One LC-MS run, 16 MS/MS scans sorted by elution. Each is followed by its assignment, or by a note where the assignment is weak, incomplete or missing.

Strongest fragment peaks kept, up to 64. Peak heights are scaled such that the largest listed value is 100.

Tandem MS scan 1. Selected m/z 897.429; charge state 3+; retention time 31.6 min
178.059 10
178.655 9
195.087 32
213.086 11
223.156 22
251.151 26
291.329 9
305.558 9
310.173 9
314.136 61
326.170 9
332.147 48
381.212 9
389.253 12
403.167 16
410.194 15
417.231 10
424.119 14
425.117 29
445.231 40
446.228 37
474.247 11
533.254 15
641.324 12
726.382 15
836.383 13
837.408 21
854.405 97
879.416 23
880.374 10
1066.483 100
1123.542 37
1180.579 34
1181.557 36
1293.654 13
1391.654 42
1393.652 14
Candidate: GHHLPSENLGKEPLDPDPSHSPSDK [strong]
Backbone bonds with an ion: 8 of 24
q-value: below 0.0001
Neutral mass: 2689.265 Da
Order not fixed by the main ion series: G1-H2, P5-E12, P13-D15, P16-D17, P18-H20, P22-K25
Peak identities: y4+ = 446.23 | y5+ = 533.25 | y8+ = 854.41 | y10+ = 1066.48 | y13+ = 1391.65 | y21++ = 1123.54 | b2+ = 195.09 | b3+ = 332.15 | b4+ = 445.23 | y8-H2O+ = 836.38 | b3-H2O+ = 314.14 | b12-H2O++ = 641.32 | internal DP = 213.09 | internal HL-CO = 223.16 | internal HL = 251.15 | internal PLD = 326.17

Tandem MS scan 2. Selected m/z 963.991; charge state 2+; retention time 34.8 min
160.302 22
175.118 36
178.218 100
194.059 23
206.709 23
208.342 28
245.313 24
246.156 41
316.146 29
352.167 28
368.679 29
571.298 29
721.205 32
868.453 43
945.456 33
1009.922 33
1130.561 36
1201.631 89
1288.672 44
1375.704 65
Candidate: DSLVHSSPHVALSHVDAR [strong]
Backbone bonds with an ion: 8 of 17
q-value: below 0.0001
Neutral mass: 1925.967 Da
Order not fixed by the main ion series: D1-L3, V4-H5, P8-V10, L12-D16
Peak identities: y1+ = 175.12 | y2+ = 246.16 | y8+ = 868.45 | y11+ = 1201.63 | y12+ = 1288.67 | y13+ = 1375.70 | b3+ = 316.15 | b11+ = 1130.56

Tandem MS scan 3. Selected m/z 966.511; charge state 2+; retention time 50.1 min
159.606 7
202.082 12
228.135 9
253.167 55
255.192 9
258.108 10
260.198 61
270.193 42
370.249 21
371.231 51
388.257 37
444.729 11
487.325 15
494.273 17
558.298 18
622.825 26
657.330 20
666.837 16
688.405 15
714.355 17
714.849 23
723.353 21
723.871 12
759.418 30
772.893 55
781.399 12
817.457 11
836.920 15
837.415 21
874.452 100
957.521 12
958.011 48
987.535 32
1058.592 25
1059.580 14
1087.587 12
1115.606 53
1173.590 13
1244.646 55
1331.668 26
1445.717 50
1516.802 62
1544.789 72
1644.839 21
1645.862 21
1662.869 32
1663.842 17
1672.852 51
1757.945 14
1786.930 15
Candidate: LRPQTYDLQESNVQLK [very strong]
Backbone bonds with an ion: 10 of 15
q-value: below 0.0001
Neutral mass: 1931.007 Da
Order not fixed by the main ion series: L1-R2, P3-Y6, L15-K16
Peak identities: y2+ = 260.20 | y3+ = 388.26 | y4+ = 487.33 | y6+ = 688.41 | y7+ = 817.46 | y9+ = 1058.59 | y10+ = 1173.59 | y14+ = 1662.87 | b2+ = 270.19 | b6+ = 759.42 | b7+ = 874.45 | b8+ = 987.54 | b8++ = 494.27 | b9+ = 1115.61 | b9++ = 558.30 | b10+ = 1244.65 | b10++ = 622.83 | b11+ = 1331.67 | b12+ = 1445.72 | b12++ = 723.35 | b13+ = 1544.79 | b13++ = 772.89 | b14+ = 1672.85 | b14++ = 836.92 | y3-H2O+ = 370.25 | y3-NH3+ = 371.23 | y14-H2O+ = 1644.84 | b2-NH3+ = 253.17 | b11-H2O++ = 657.33 | b12-H2O++ = 714.36 | b12-NH3++ = 714.85 | precursor-H2O++ = 957.52 | precursor-NH3++ = 958.01 | internal SN = 202.08 | internal VQ = 228.14 | internal QE = 258.11 | b14++ 13C = 837.42

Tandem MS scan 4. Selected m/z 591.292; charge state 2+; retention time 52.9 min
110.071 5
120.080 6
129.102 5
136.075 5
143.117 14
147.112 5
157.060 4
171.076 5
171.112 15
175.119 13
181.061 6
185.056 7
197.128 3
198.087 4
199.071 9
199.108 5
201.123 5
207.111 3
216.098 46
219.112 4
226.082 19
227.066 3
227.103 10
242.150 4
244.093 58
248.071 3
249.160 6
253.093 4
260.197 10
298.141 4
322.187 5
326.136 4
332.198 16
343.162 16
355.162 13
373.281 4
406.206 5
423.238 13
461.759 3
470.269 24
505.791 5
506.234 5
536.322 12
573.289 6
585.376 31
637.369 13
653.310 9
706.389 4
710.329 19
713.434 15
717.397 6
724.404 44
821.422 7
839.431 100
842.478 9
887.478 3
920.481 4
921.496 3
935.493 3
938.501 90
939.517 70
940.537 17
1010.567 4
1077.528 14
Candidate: NEVDSTLTFR [very strong]
Backbone bonds with an ion: 8 of 9
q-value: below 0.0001
Neutral mass: 1180.569 Da
Order not fixed by the main ion series: N1-E2
Peak identities: y1+ = 175.12 | y2+ = 322.19 | y3+ = 423.24 | y4+ = 536.32 | y5+ = 637.37 | y6+ = 724.40 | y7+ = 839.43 | y8+ = 938.50 | b2+ = 244.09 | b3+ = 343.16 | y3-NH3+ = 406.21 | y6-H2O+ = 706.39 | y7-H2O+ = 821.42 | y8-H2O+ = 920.48 | b2-H2O+ = 226.08 | b2-NH3+ = 227.07 | b3-NH3+ = 326.14 | a2+ = 216.10 | immonium F = 120.08
Looks chimeric with: GLAPEQPVTLR [z=2] - b2+ = 171.11 | b3+ = 242.15 | y5+ = 585.38 | y6+ = 713.43 | y7+ = 842.48 | y9+ = 1010.57

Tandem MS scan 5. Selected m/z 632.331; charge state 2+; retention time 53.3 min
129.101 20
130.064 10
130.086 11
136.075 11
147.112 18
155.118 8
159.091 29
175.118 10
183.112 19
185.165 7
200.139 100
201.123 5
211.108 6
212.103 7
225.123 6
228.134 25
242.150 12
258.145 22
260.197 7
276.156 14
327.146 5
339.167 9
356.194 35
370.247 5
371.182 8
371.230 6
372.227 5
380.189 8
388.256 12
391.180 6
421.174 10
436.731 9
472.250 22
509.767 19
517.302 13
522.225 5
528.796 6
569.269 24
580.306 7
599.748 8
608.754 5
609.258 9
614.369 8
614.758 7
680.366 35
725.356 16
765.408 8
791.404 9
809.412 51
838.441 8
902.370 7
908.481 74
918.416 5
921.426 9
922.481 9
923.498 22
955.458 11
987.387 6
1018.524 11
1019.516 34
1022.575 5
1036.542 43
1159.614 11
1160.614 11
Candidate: NLQVEYEQLK [very strong]
Backbone bonds with an ion: 8 of 9
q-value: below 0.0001
Neutral mass: 1262.647 Da
Order not fixed by the main ion series: N1-L2
Peak identities: y1+ = 147.11 | y2+ = 260.20 | y3+ = 388.26 | y4+ = 517.30 | y5+ = 680.37 | y6+ = 809.41 | y7+ = 908.48 | y8+ = 1036.54 | b2+ = 228.13 | b3+ = 356.19 | y1-H2O+ = 129.10 | y1-NH3+ = 130.09 | y3-H2O+ = 370.25 | y3-NH3+ = 371.23 | y6-H2O+ = 791.40 | y8-H2O+ = 1018.52 | y8-NH3+ = 1019.52 | y8-H2O++ = 509.77 | b2-NH3+ = 211.11 | b3-NH3+ = 339.17 | a2+ = 200.14 | internal LQ = 242.15 | internal YEQ = 421.17 | immonium Y = 136.08

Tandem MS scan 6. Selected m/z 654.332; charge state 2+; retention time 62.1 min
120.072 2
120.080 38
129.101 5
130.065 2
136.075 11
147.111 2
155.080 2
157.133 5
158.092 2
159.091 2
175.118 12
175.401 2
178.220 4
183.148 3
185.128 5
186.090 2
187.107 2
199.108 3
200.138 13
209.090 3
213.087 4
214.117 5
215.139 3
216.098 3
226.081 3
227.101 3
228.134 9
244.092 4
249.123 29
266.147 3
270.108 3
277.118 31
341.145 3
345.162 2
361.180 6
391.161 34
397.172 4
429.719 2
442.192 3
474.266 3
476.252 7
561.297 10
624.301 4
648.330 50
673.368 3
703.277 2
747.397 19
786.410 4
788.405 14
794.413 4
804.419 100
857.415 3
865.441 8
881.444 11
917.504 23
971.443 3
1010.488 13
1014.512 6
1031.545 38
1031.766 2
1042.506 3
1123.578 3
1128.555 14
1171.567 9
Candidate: FENLGVSSLGER [very strong]
Backbone bonds with an ion: 9 of 11
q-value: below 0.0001
Neutral mass: 1306.649 Da
Order not fixed by the main ion series: F1-E2, G10-E11
Peak identities: y1+ = 175.12 | y3+ = 361.18 | y4+ = 474.27 | y5+ = 561.30 | y6+ = 648.33 | y7+ = 747.40 | y8+ = 804.42 | y9+ = 917.50 | y10+ = 1031.55 | b2+ = 277.12 | b3+ = 391.16 | y1-NH3+ = 158.09 | y8-H2O+ = 786.41 | y10-NH3+ = 1014.51 | a2+ = 249.12 | internal VS = 187.11 | internal NL-CO = 200.14 | internal EN-CO = 216.10 | internal EN-H2O = 226.08 | internal NL = 228.13 | internal EN = 244.09 | immonium F = 120.08
Looks chimeric with: ALIESYQNLTR [z=2] - b2+ = 185.13 | y6+ = 794.41 | y7+ = 881.44 | y8+ = 1010.49 | y9+ = 1123.58

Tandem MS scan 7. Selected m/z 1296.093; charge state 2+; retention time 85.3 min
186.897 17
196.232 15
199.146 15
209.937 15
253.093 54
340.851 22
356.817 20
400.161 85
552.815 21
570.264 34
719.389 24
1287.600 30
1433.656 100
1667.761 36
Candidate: DHFLGPQESFPEENASSPFTQAR [strong]
Backbone bonds with an ion: 6 of 22
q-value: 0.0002
Neutral mass: 2590.171 Da
Order not fixed by the main ion series: D1-H2, L4-G5, P6-E8, S9-F10, P11-S17, P18-R23
Peak identities: y6+ = 719.39 | y13+ = 1433.66 | y15+ = 1667.76 | b2+ = 253.09 | b3+ = 400.16 | b5+ = 570.26 | precursor-NH3++ = 1287.60

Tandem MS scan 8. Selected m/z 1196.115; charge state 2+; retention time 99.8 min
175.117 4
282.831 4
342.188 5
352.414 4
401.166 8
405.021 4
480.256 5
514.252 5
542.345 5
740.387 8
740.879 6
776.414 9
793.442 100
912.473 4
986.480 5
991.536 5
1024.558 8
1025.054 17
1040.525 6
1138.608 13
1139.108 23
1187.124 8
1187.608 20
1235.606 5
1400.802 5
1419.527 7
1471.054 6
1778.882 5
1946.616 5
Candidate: DVEGIVGLEQVSSLGDGPPGGRPR [strong]
Backbone bonds with an ion: 9 of 23
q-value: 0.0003
Neutral mass: 2390.215 Da
Order not fixed by the main ion series: V2-E3, G7-E9, V11-D16, G17-P23
Peak identities: y1+ = 175.12 | y8+ = 793.44 | y15++ = 740.39 | y18+ = 1778.88 | y21++ = 1024.56 | y23++ = 1138.61 | b4+ = 401.17 | b5+ = 514.25 | b9+ = 912.47 | b10+ = 1040.53 | y8-NH3+ = 776.41 | y13-NH3+ = 1235.61 | precursor-H2O++ = 1187.12 | precursor-NH3++ = 1187.61 | y21++ 13C = 1025.05 | y23++ 13C = 1139.11

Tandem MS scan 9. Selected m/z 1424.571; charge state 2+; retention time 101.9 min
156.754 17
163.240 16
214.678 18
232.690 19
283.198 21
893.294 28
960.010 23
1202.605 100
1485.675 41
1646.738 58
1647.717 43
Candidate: MVC[+57.0215]C[+57.0215]SAWSEDHPVC[+57.0215]NLFTC[+57.0215]GFDR [weak]
Neutral mass: 2847.127 Da
Peak identities: y12+ = 1485.68

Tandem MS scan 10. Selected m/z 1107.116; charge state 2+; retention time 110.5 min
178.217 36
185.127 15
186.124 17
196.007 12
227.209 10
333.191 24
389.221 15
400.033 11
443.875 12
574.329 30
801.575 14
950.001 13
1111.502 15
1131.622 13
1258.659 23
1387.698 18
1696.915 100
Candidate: LAFGKPLVEQGTVLADIAQSR [strong]
Backbone bonds with an ion: 6 of 20
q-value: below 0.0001
Neutral mass: 2212.217 Da
Order not fixed by the main ion series: L1-A2, F3-G4, P6-V8, Q10-D16, I17-R21
Peak identities: y5+ = 574.33 | y12+ = 1258.66 | y13+ = 1387.70 | y16+ = 1696.92 | b2+ = 185.13 | b4+ = 389.22 | internal GK = 186.12 | internal FGK = 333.19

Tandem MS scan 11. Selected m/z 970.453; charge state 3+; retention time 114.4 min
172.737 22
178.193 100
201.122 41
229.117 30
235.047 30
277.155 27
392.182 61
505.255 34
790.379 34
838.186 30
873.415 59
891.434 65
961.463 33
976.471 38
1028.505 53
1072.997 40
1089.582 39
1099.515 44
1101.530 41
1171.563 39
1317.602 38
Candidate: DLYILM[+15.9949]SHTSGSAAEAFAHTMQDLQR [strong]
Backbone bonds with an ion: 7 of 25
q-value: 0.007
Neutral mass: 2908.337 Da
Order not fixed by the main ion series: D1-L2, I4-M6, S7-F17, M21-R26
Peak identities: y6+ = 790.38 | y7+ = 891.43 | y8+ = 1028.51 | y9+ = 1099.52 | y20++ = 1073.00 | b2+ = 229.12 | b3+ = 392.18 | y7-H2O+ = 873.42 | a2+ = 201.12 | internal LY = 277.16

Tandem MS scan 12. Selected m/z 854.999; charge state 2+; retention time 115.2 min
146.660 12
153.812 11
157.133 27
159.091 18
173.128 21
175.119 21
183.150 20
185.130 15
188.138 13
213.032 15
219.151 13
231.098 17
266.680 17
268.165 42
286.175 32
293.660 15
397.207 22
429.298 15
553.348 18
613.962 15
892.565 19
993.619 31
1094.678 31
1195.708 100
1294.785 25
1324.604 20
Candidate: AITEVTTTLQHILIR [very strong]
Backbone bonds with an ion: 8 of 14
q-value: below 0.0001
Neutral mass: 1707.983 Da
Order not fixed by the main ion series: A1-I2, L9-I14
Peak identities: y1+ = 175.12 | y7+ = 892.57 | y8+ = 993.62 | y9+ = 1094.68 | y10+ = 1195.71 | y11+ = 1294.79 | b2+ = 185.13 | b3+ = 286.18 | b3-H2O+ = 268.17 | b4-H2O+ = 397.21 | a2+ = 157.13 | internal TE = 231.10

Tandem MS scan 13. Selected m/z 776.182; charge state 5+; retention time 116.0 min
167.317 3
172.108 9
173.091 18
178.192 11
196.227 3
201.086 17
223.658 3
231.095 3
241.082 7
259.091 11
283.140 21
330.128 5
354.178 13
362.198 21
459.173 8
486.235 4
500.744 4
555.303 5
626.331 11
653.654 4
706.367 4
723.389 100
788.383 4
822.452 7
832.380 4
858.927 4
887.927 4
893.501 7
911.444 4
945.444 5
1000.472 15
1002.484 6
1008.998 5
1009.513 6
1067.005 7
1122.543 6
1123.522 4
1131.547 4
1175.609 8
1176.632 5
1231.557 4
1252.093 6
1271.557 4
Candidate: AEEELDAEVLEVFHPTHEWQALQPGQAVPAGSHVR [strong]
Backbone bonds with an ion: 9 of 34
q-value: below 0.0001
Neutral mass: 3875.874 Da
Order not fixed by the main ion series: A1-E2, L5-Q23, P24-Q26, G31-R35
Peak identities: y5+ = 555.30 | y6+ = 626.33 | y7+ = 723.39 | y7++ = 362.20 | y8+ = 822.45 | y9+ = 893.50 | y12+ = 1175.61 | b2+ = 201.09 | b3+ = 330.13 | b4+ = 459.17 | y7-NH3+ = 706.37 | a2+ = 173.09 | internal EE-H2O = 241.08 | internal EE = 259.09 | internal QPG = 283.14 | internal PGQA = 354.18

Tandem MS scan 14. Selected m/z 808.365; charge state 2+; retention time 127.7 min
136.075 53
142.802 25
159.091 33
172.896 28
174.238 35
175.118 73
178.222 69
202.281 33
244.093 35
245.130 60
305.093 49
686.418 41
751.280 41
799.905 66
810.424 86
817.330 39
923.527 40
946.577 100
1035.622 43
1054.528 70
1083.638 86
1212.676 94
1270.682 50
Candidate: GC[+57.0215]DTQMIYDMLLR [strong]
Backbone bonds with an ion: 3 of 12
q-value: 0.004
Neutral mass: 1614.715 Da
Order not fixed by the main ion series: G1-Q5, M6-I7, Y8-L12
Peak identities: y1+ = 175.12 | y6+ = 810.42 | y8+ = 1054.53 | a3+ = 305.09 | immonium Y = 136.08
Looks chimeric with: C[+57.0215]SGVEHFILEVIGR [z=2] - y6+ = 686.42 | b7+ = 817.33 | y8+ = 946.58 | y9+ = 1083.64 | y10+ = 1212.68

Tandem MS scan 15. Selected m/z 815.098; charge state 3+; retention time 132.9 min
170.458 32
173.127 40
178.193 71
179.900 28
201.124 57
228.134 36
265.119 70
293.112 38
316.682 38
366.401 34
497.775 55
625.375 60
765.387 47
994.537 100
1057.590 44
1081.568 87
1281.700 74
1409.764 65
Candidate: YETSLLDLVQSLSPNSAPKPQR [strong]
Backbone bonds with an ion: 6 of 21
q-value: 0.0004
Neutral mass: 2442.272 Da
Order not fixed by the main ion series: Y1-E2, T3-V9, S11-L12, P14-A17, P18-R22
Peak identities: y5+ = 625.38 | y9+ = 994.54 | y9++ = 497.78 | y10+ = 1081.57 | y12+ = 1281.70 | y13+ = 1409.76 | b2+ = 293.11 | a2+ = 265.12 | internal SL-CO = 173.13 | internal SL = 201.12 | internal VQ = 228.13

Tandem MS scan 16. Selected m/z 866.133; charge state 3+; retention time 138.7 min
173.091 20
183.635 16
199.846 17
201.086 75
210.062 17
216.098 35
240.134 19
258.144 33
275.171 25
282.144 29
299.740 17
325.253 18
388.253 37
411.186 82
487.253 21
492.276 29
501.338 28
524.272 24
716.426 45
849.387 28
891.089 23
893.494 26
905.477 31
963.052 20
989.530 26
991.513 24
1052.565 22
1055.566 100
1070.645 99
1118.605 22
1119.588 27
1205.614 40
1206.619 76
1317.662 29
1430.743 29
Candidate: TASQVPVEGIAILHQFPFSSALQR [strong]
Backbone bonds with an ion: 5 of 23
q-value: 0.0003
Neutral mass: 2595.377 Da
Order not fixed by the main ion series: T1-A2, S3-V5, P6-I12, H14-F16, P17-R24
Peak identities: y8+ = 905.48 | y11+ = 1317.66 | y12+ = 1430.74 | b2+ = 173.09 | b5+ = 487.25

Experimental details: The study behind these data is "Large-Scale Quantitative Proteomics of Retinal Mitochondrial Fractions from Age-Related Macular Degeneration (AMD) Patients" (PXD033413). This one is from Homo sapiens. The protease here was trypsin. Instrument | Orbitrap Fusion Lumos.